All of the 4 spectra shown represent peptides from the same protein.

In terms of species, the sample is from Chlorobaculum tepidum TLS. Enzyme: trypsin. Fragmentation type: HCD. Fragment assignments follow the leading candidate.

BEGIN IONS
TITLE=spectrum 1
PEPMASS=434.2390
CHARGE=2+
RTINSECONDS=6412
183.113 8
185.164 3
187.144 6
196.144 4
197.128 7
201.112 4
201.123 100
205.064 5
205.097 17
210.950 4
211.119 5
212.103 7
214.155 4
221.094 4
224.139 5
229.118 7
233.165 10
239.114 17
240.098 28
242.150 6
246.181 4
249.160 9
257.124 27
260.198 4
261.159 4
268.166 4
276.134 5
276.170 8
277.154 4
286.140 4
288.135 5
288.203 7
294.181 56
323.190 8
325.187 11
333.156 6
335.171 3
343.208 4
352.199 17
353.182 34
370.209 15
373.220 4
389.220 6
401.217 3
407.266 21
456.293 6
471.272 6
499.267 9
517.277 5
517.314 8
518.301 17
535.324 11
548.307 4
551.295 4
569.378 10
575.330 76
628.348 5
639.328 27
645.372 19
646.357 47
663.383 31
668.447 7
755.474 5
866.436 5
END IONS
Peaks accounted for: y2 at 294.181, y3 at 407.266, y4 at 535.324, y4²⁺ at 268.166, y5 at 663.383, b2 at 205.097, b3 at 333.156, y2-H2O at 276.170, y2-NH3 at 277.154, y4-H2O at 517.314, y4-NH3 at 518.301, y5-NH3 at 646.357, QQL internal at 370.209, QLF internal at 389.220, FQQL internal at 517.277
Potential peptides:
#1 GFQQLFK (prob. 99%)

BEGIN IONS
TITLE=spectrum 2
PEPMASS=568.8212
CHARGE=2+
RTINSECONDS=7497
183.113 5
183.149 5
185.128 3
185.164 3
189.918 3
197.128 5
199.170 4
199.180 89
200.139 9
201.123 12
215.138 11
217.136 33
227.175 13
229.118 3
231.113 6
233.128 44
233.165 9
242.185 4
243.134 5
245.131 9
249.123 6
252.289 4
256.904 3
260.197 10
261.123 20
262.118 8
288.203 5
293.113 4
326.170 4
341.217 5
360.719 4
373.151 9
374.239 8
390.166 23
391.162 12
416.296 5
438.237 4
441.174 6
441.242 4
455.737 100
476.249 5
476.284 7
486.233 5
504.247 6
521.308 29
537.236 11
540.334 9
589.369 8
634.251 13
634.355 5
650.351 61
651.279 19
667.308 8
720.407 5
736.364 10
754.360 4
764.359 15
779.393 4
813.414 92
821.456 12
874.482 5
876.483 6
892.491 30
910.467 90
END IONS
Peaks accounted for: y2 at 260.197, y3 at 374.239, y4 at 521.308, y5 at 650.351, y6 at 813.414, y7 at 910.467, y7²⁺ at 455.737, b2 at 227.175, y2-H2O at 242.185, a2 at 199.180, PY-CO internal at 233.128, PY internal at 261.123, FN internal at 262.118, YE internal at 293.113, EFN-H2O internal at 373.151, PYE internal at 390.166, EFN internal at 391.162, EFNI internal at 504.247, PYEF internal at 537.236, PYEFN internal at 651.279, PYEFNI internal at 764.359
Potential peptides:
#1 LIPYEFNIK (prob. 99%)

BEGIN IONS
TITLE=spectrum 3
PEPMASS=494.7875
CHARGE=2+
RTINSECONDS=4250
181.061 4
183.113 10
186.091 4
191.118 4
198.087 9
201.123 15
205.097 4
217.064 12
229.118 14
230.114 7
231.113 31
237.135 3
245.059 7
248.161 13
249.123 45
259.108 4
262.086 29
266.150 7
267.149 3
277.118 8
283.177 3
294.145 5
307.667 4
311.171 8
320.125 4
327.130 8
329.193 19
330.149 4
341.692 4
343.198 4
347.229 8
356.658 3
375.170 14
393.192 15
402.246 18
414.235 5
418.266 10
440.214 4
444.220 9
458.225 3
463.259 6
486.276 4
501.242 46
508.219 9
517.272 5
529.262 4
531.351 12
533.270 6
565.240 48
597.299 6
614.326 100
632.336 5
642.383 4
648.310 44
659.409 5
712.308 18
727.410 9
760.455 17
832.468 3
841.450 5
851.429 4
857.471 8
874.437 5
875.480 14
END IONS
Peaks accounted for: y2 at 248.161, y3 at 347.229, y4 at 418.266, y5 at 531.351, y6 at 659.409, y7 at 760.455, y8 at 875.480, b2 at 229.118, b4 at 458.225, y6-NH3 at 642.383, y8-H2O at 857.471, b4-H2O at 440.214, a2 at 201.123, parent-NH3²⁺ at 486.276
Potential peptides:
#1 LDTQLAVTK (prob. 99%)
Likely interfering peptide: M(ox)NIPDNLR (2+), giving b2 at 262.086, b3 at 375.170, y3 at 402.246, y4 at 517.272, y5 at 614.326, y6 at 727.410, y7 at 841.450

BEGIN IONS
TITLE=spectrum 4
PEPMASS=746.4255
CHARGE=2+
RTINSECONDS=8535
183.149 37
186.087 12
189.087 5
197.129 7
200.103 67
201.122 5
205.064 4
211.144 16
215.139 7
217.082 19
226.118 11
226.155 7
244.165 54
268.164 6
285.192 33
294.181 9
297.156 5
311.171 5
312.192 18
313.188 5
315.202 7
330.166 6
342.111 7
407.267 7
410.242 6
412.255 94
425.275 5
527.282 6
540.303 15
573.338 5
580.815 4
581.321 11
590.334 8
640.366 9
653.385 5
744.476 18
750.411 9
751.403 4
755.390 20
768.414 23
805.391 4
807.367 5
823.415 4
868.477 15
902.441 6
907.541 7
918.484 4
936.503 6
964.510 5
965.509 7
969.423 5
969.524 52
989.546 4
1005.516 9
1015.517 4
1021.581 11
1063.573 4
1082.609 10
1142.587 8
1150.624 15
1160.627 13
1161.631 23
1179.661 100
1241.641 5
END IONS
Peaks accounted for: y2 at 244.165, y3 at 315.202, y4 at 412.255, y5 at 527.282, y6 at 640.366, y7 at 755.390, y8 at 868.477, y9 at 969.524, y10 at 1082.609, y11 at 1179.661, y11²⁺ at 590.334, b3 at 200.103, b4 at 313.188, b5 at 410.242, y2-H2O at 226.155, a4 at 285.192, IP-CO internal at 183.149, IT-H2O internal at 197.129, IP internal at 211.144, IT internal at 215.139, PIT-H2O internal at 294.181, PIT internal at 312.192, TID internal at 330.166, IPIT internal at 425.275, PITID internal at 540.303, PITIDL internal at 653.385
Potential peptides:
#1 AGAIPITIDLDPAPK (prob. 99%)
Likely interfering peptide: ATAVENYPFLIVR (2+), giving y6 at 744.476, y7 at 907.541, y8 at 1021.581, y9 at 1150.624

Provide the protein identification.
POTRA domain-containing protein (CT1669, Q8KBW3).

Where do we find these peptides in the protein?
AGAIPITIDLDPAPK (307-321), LIPYEFNIK (385-393), GFQQLFK (461-467), LDTQLAVTK (567-575).

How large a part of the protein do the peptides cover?
40 of its 743 residues (5%).